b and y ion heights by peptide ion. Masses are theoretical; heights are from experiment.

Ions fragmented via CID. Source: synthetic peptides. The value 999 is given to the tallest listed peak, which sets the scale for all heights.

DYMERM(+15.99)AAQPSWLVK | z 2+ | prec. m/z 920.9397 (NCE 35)
279.0975 (3)(b(2)) 359.2653 (75)(y(3)) 410.1380 (21)(b(3)) 429.2476 (17)(y(7)^2)
457.1808 (26)(b(7)^2) 500.2847 (16)(y(9)^2) 539.1806 (24)(b(4)) 545.3446 (83)(y(4))
556.7286 (54)(b(9)^2) 605.2550 (37)(b(10)^2) 632.3766 (80)(y(5)) 648.7710 (24)(b(11)^2)
651.8530 (130)(y(11)^2) 695.2817 (100)(b(5)) 716.3743 (49)(y(12)^2) 729.4294 (619)(y(6))
741.8107 (160)(b(12)^2) 781.8945 (60)(y(13)^2) 798.3527 (190)(b(13)^2) 847.8869 (243)(b(14)^2)
857.4880 (537)(y(7)) 863.4262 (999)(y(14)^2) 913.3542 (72)(b(7)) 928.5251 (42)(y(8))
984.3914 (144)(b(8)) 999.5622 (28)(y(9)) 1112.4500 (960)(b(9)) 1146.5975 (40)(y(10))
1209.5027 (31)(b(10)) 1296.5348 (125)(b(11)) 1302.6987 (21)(y(11)) 1431.7413 (2)(y(12))
1482.6140 (101)(b(12)) 1595.6981 (130)(b(13)) 1694.7665 (107)(b(14))

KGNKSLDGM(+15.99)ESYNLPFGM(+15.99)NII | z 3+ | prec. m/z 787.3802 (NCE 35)
245.1860 (13)(y(2)) 258.1505 (2)(b(5)^2) 300.1666 (8)(b(3)) 359.2289 (13)(y(3))
372.2060 (29)(b(7)^2) 428.2616 (13)(b(4)) 474.2344 (17)(b(9)^2) 506.2643 (7)(y(4))
515.2936 (8)(b(5)) 538.7557 (41)(b(10)^2) 563.2858 (82)(y(5)) 582.2717 (26)(b(11)^2)
628.3777 (32)(b(6)) 663.8033 (77)(b(12)^2) 710.3542 (34)(y(6)) 720.8248 (271)(b(13)^2)
777.3669 (568)(b(14)^2) 800.4261 (7)(b(8)) 807.4069 (380)(y(7)) 825.8932 (56)(b(15)^2)
899.4274 (340)(b(16)^2) 920.4910 (87)(y(8)) 927.9382 (92)(b(17)^2) 947.4615 (10)(b(9))
1001.4559 (278)(b(18)^2) 1030.9871 (13)(y(18)^2) 1034.5339 (37)(y(9)) 1058.4773 (999)(b(19)^2)
1076.5040 (13)(b(10)) 1088.0084 (11)(y(19)^2) 1115.0194 (615)(b(20)^2) 1116.5192 (311)(y(20)^2)
1163.5361 (1)(b(11)) 1197.5973 (15)(y(10)) 1284.6293 (12)(y(11)) 1326.5995 (2)(b(12))
1413.6719 (7)(y(12)) 1440.6423 (1)(b(13)) 1553.7264 (1)(b(14)) 1560.7073 (1)(y(13))
1617.7288 (7)(y(14)) 1732.7557 (1)(y(15))

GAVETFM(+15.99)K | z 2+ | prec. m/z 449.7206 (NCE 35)
129.0659 (10)(b(2)) 147.1128 (29)(y(1)) 228.1343 (168)(b(3)) 294.1482 (38)(y(2))
336.1571 (3)(y(5)^2) 357.1768 (120)(b(4)) 385.6913 (999)(y(6)^2) 421.2098 (21)(y(7)^2)
441.2166 (757)(y(3)) 458.2245 (30)(b(5)) 542.2643 (292)(y(4)) 605.2930 (19)(b(6))
671.3069 (604)(y(5)) 752.3284 (104)(b(7)) 770.3753 (212)(y(6))

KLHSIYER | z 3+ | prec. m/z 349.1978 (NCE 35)
121.5968 (1)(b(2)^2) 175.1190 (87)(y(1)) 233.6423 (59)(b(4)^2) 234.1161 (126)(y(3)^2)
242.1863 (15)(b(2)) 290.1843 (252)(b(5)^2) 290.6581 (252)(y(4)^2) 304.1616 (124)(y(2))
334.1741 (110)(y(5)^2) 371.7159 (36)(b(6)^2) 379.2452 (74)(b(3)) 402.7036 (34)(y(6)^2)
436.2372 (128)(b(7)^2) 459.2456 (142)(y(7)^2) 466.2773 (40)(b(4)) 467.2249 (999)(y(3))
579.3613 (8)(b(5)) 580.3090 (49)(y(4)) 667.3409 (29)(y(5)) 742.4246 (1)(b(6))

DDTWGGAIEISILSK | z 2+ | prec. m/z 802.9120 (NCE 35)
234.1448 (3)(y(2)) 347.2289 (275)(y(3)) 395.2395 (3)(y(7)^2) 460.3130 (323)(y(4))
487.3000 (4)(y(9)^2) 518.1882 (2)(b(4)) 544.3215 (20)(y(11)^2) 547.3450 (12)(y(5))
575.2096 (13)(b(5)) 637.3611 (41)(y(12)^2) 660.4291 (999)(y(6)) 703.2682 (2)(b(7))
745.3985 (281)(y(14)^2) 789.4716 (9)(y(7)) 902.5557 (39)(y(8)) 945.3948 (153)(b(9))
973.5928 (21)(y(9)) 1030.6143 (15)(y(10)) 1058.4789 (143)(b(10)) 1087.6357 (10)(y(11))
1145.5110 (241)(b(11)) 1258.5950 (363)(b(12)) 1273.7151 (5)(y(12)) 1458.7111 (15)(b(14))

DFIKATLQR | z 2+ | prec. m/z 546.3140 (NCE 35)
175.1190 (42)(y(1)) 259.1583 (1)(y(4)^2) 263.1026 (345)(b(2)) 288.1630 (2)(b(5)^2)
294.6768 (1)(y(5)^2) 303.1775 (39)(y(2)) 338.6869 (1)(b(6)^2) 358.7243 (223)(y(6)^2)
376.1867 (94)(b(3)) 395.2289 (1)(b(7)^2) 415.2664 (272)(y(7)^2) 416.2616 (89)(y(3))
459.2582 (2)(b(8)^2) 488.8005 (500)(y(8)^2) 504.2816 (25)(b(4)) 517.3093 (368)(y(4))
575.3188 (81)(b(5)) 588.3464 (999)(y(5)) 676.3665 (28)(b(6)) 716.4413 (684)(y(6))
789.4505 (19)(b(7)) 829.5254 (112)(y(7)) 917.5091 (26)(b(8))

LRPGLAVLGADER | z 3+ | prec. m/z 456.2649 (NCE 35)
175.1190 (1)(y(1)) 245.6164 (1)(y(4)^2) 270.1924 (4)(b(2)) 274.1272 (5)(y(5)^2)
304.1616 (17)(y(2)) 304.6976 (17)(b(6)^2) 330.6692 (120)(y(6)^2) 354.2318 (195)(b(7)^2)
367.2452 (1)(b(3)) 380.2034 (27)(y(7)^2) 410.7738 (999)(b(8)^2) 415.7220 (4)(y(8)^2)
419.1885 (36)(y(3)) 424.2667 (1)(b(4)) 439.2845 (184)(b(9)^2) 472.2640 (1)(y(9)^2)
474.8031 (44)(b(10)^2) 490.2256 (78)(y(4)) 532.3166 (17)(b(11)^2) 537.3508 (2)(b(5))
547.2471 (567)(y(5)) 549.3011 (17)(y(11)^2) 596.8379 (8)(b(12)^2) 608.3879 (26)(b(6))
627.3517 (1)(y(12)^2) 660.3311 (73)(y(6)) 707.4563 (142)(b(7)) 759.3995 (3)(y(7))
820.5403 (3)(b(8)) 830.4366 (1)(y(8)) 877.5618 (1)(b(9))

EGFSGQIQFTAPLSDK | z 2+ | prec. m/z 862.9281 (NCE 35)
262.1397 (17)(y(2)) 334.1397 (8)(b(3)) 349.1718 (101)(y(3)) 421.1718 (12)(b(4))
462.2558 (25)(y(4)) 478.1932 (7)(b(5)) 559.3086 (999)(y(5)) 560.3058 (155)(y(10)^2)
606.2518 (45)(b(6)) 624.3351 (4)(y(11)^2) 630.3457 (397)(y(6)) 652.8459 (6)(y(12)^2)
696.3619 (59)(y(13)^2) 719.3359 (115)(b(7)) 731.3934 (381)(y(7)) 769.8961 (47)(y(14)^2)
798.4069 (47)(y(15)^2) 847.3945 (123)(b(8)) 878.4618 (528)(y(8)) 994.4629 (103)(b(9))
1006.5204 (621)(y(9)) 1095.5105 (138)(b(10)) 1119.6045 (350)(y(10)) 1166.5476 (325)(b(11))
1247.6631 (58)(y(11)) 1263.6005 (9)(b(12)) 1304.6844 (123)(y(12)) 1376.6844 (62)(b(13))
1391.7166 (69)(y(13)) 1463.7166 (32)(b(14)) 1538.7849 (2)(y(14)) 1578.7434 (31)(b(15))
1595.8064 (2)(y(15))